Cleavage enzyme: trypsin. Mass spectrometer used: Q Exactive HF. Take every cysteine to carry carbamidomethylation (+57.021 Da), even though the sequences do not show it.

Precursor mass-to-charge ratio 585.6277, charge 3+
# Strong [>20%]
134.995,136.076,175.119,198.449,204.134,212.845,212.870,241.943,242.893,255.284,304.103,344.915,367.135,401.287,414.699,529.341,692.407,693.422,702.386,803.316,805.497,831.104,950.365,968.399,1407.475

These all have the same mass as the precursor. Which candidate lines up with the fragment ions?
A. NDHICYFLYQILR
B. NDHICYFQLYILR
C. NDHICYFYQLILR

Answer A: NDHICYFLYQILR.

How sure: 99%
Peak annotations: 136.076 = Y immonium; 175.119 = y1; 367.135 = b3; 401.287 = y3; 529.341 = y4; 692.407 = y5; 803.316 = b6; 805.497 = y6; 950.365 = b7